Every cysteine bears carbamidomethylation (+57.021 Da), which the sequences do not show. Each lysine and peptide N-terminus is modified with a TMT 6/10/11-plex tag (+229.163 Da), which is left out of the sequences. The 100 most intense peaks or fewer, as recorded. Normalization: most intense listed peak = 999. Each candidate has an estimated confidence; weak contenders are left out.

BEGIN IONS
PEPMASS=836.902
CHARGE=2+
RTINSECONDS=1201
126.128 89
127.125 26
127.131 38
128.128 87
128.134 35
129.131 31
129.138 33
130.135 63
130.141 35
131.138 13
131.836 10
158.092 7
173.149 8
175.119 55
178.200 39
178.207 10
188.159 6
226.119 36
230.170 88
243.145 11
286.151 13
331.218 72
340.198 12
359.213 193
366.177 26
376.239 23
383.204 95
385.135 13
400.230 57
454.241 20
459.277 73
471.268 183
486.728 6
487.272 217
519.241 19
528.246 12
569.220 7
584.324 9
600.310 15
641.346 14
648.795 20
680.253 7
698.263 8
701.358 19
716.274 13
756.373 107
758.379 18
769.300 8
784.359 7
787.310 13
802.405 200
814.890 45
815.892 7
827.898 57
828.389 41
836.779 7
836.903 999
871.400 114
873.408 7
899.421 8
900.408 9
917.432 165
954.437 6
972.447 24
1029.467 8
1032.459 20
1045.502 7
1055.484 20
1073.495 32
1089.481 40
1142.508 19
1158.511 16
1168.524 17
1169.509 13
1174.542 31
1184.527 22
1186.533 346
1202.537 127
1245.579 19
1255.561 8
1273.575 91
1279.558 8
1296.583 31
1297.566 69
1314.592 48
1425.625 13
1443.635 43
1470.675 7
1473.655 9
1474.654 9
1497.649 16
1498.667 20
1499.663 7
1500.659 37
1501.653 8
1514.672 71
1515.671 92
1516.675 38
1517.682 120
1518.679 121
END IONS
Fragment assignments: reporter at 126.128; reporter at 127.125; reporter at 127.131; reporter at 128.128; reporter at 128.134; reporter at 129.131; reporter at 129.138; reporter at 130.135; reporter at 130.141; reporter at 131.138; y(1)-NH3 at 158.092; y(1) at 175.119; internal QP at 226.119; whole tag at 230.170; y(2)-NH3 at 286.151; a(1) at 331.218; b(1) at 359.213; y(3)-NH3 at 383.204; internal PGDD at 385.135; y(3) at 400.230; y(4)-NH3 at 454.241; a(2) at 459.277; y(4) at 471.268; b(2) at 487.272; b(3) at 584.324; y(5) at 600.310; b(4) at 641.346; y(12)-H2O++ at 648.795; y(6) at 701.358; b(5) at 756.373; y(7) at 802.405; precursor-H2O++ at 827.898; precursor-NH3++ at 828.389; precursor++ at 836.903; b(6) at 871.400; y(8)-H2O at 899.421; y(8)-NH3 at 900.408; y(8) at 917.432; b(7)-H2O at 954.437; b(7) at 972.447; y(9) at 1032.459; a(8) at 1045.502; b(8)-H2O at 1055.484; b(8) at 1073.495; y(10) at 1089.481; y(11)-H2O at 1168.524; y(11)-NH3 at 1169.509; a(9) at 1174.542; b(9)-H2O at 1184.527; y(11) at 1186.533; b(9) at 1202.537; a(10) at 1245.579; b(10)-H2O at 1255.561; b(10) at 1273.575; y(12)-H2O at 1296.583; y(12)-NH3 at 1297.566; y(12) at 1314.592
Likeliest peptide: EQPGDDTTEAPQR
How sure: 99%
Lower-ranked matches: none found
Mods: only the fixed ones
Formula: C65[13C]4H110N19[15N]O28
Theoretical neutral mass: 1671.7903 Da
Explained intensity: 81%
Backbone bonds with an ion: 11 of 12
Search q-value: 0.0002
Source protein: Protein OS-9 (Os9, Q8K2C7)
Position in protein: 384-396

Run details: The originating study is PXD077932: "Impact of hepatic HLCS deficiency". Derived from Mus musculus. Protein digestion was performed with trypsin. These are HCD spectra acquired on Orbitrap Fusion Lumos.